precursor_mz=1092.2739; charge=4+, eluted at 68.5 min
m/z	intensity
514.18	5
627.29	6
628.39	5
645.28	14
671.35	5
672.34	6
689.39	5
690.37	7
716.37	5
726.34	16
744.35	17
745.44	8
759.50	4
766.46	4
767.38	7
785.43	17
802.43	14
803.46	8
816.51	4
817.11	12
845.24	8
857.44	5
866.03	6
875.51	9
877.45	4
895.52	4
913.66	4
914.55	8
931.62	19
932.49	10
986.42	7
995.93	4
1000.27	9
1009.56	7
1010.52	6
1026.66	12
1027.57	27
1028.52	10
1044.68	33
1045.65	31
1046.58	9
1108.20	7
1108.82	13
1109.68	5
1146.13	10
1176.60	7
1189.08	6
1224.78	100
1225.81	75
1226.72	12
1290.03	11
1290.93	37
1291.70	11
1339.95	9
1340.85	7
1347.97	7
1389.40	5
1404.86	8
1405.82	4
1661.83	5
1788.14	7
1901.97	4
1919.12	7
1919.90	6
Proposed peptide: TTDVTGNIELPEGTEMVMPGDNTTMSVHLIHPVAMEEQ[Deamidated]LK, 45% or TTDVTGNIELPEGTEMVMPGDN[Deamidated]TTMSVHLIHPVAMEEQLK, 10% or TTDVTGN[Deamidated]IELPEGTEMVMPGDNTTMSVHLIHPVAMEEQLK, 5%
Interpreted peaks under the best match:
y22 2+	1224.78
b10	1044.68
b10-NH3 or y9-H2O	1027.57
b8-NH3	785.43
b8	802.43
b10-H2O	1026.66
y22 3+	817.11
y23 2+	1290.03
y31 3+	1146.13
y24 2+	1339.95
b8 13C	803.46
b9-NH3	914.55
b17	1788.14
b18	1919.12
y32 3+	1189.08
b7-NH3	672.34
b7	689.39
b7-H2O	671.35
b9-H2O	913.66
b18-NH3	1901.97

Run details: Derived from Cutibacterium granulosum DSM 20700. Protease for the digest: trypsin. The measurements used Orbitrap Fusion Lumos as the mass spectrometer and CID for fragmentation. Low-resolution MS/MS; allow 0.5 m/z on fragment masses.